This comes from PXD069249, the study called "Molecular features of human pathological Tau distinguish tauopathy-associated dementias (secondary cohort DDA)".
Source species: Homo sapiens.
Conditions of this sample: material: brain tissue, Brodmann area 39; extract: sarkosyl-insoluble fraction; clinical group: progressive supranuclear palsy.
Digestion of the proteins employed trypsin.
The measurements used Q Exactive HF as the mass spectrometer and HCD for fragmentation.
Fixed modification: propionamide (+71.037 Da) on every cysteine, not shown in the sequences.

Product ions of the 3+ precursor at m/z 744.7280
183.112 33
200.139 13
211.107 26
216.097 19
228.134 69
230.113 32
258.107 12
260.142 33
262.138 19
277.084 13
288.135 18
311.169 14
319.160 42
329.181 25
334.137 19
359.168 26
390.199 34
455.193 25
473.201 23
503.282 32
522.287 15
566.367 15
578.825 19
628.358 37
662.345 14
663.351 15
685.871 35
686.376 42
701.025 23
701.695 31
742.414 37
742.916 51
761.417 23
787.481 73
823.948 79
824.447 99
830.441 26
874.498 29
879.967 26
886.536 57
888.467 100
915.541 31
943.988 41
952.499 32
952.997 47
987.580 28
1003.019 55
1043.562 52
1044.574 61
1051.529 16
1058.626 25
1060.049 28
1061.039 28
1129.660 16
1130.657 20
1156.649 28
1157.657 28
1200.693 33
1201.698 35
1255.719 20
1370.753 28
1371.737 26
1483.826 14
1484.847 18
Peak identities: 262.14 y2 +DK, 319.16 y3 +G, 390.20 y4 +A, 503.28 y5 +L, 830.44 y8 +PMV, 1043.56 y10 +GR, 522.29 y10²⁺, 1156.65 y11 +L, 578.83 y11²⁺, 1255.72 y12 +V, 628.36 y12²⁺, 1370.75 y13 +D, 685.87 y13²⁺, 1483.83 y14 +L, 742.41 y14²⁺, 823.95 y15²⁺ +Y, 888.47 y16²⁺ +E, 952.50 y17²⁺ +Q, 1003.02 y18²⁺ +T, 1060.05 y19²⁺ +N, 228.13 b2 +IN, 329.18 b3 +T, 879.97 y16-NH3²⁺, 943.99 y17-NH3²⁺, 1051.53 y19-NH3²⁺, 211.11 b2-NH3, 311.17 b3-H2O, 200.14 a2, 216.10 int(NT), 230.11 int(TQ), 258.11 int(QE), 686.38 y13²⁺+i, 742.92 y14²⁺+i, 824.45 y15²⁺+i, 953.00 y17²⁺+i, 1044.57 y10+i, 1157.66 y11+i
Best candidate: INTQEYLDVLGRPMVLAGDK - very strong, 99%
Chemical formula: C98H162N26O31S
Calculated mass: 2231.1620 Da
Error: +0.1 ppm
Explained intensity: 65%
Cleavages seen: 15 of 19
Neutral mass: 2231.162 Da
Order not fixed by the main ion series: G11-R12, P13-V15, D19-K20
Probable co-eluting peptide: CLAAALIVLTESGR/2 at m/z 744.42, with 288.14 b2, 662.35 y6, 761.42 y7, 874.50 y8, 987.58 y9, 1129.66 y11, 1200.69 y12